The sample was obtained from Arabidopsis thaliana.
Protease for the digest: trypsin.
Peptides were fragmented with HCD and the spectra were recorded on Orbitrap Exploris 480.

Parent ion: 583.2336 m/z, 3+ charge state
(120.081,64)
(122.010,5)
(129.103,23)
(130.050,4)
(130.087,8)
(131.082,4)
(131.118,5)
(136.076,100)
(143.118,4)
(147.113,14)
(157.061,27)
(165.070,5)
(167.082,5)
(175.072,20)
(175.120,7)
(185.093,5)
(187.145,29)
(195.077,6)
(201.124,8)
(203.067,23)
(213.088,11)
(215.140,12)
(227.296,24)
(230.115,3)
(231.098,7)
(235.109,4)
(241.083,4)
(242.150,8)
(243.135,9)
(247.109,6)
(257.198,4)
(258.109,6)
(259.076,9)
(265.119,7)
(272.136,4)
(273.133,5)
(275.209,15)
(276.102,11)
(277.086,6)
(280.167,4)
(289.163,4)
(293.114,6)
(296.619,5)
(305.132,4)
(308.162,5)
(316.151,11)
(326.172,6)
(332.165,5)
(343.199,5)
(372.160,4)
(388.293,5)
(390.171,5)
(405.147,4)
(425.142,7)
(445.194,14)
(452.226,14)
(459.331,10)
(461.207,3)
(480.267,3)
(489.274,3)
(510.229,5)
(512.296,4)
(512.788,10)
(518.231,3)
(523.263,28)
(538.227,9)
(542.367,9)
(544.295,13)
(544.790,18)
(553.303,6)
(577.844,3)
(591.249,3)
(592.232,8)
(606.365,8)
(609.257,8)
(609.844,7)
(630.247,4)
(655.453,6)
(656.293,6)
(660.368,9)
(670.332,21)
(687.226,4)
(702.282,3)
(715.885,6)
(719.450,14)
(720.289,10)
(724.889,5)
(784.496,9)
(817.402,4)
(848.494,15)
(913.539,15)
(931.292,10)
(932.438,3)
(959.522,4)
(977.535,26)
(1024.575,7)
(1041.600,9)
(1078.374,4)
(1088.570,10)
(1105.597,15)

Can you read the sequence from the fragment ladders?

Charge 3+ and m/z 583.2336 put the neutral mass of the precursor at 1746.679 Da.

y series, read from the C-terminus, beginning at water plus a proton (19.018):
y1 175.120: +156.102 = R
y2 289.163: +114.043 = N
y3 452.226: +163.063 = Y
y4 523.263: +71.037 = A
y5 670.332: +147.069 = F
y6 817.402: +147.070 = F
y7 932.438: +115.036 = D
From the last y ion to the intact peptide (MH+): 815.25 = an unresolved gap

b series | from N-terminus | start H+ (1.007):
b ion 425.142: +424.135 = an unresolved gap
b ion 538.227: +113.085 = L/I
b ion 687.226: +148.999 = C(+45.99)
b ion 931.292: +244.066 = possibly D + E
b ion 1078.374: +147.082 = F

Between the cleavages of b 687.226 and y 932.438, by the precursor mass: 129.03 = E

Combined: (424.135 Da)LC[+45.9877]EDFFAYNR. These steps give only the mass of each gap. Each L may be isoleucine.

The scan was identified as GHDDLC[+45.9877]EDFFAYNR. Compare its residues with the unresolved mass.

- GHDD: calculated 424.134, observed 424.135
The whole peptide comes to 1746.677 Da, against 1746.679 measured.

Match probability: 99%
What each peak is: imm Y (136.08), imm F (120.08), y4 (523.26), y5 (670.33), y3 (452.23), b8 (931.29), b5 (538.23), b4 (425.14), y1 (175.12), a5 (510.23), b6 (687.23), y6 (817.40), y2-NH3 (272.14), y2 (289.16), b9 (1078.37), y7 (932.44)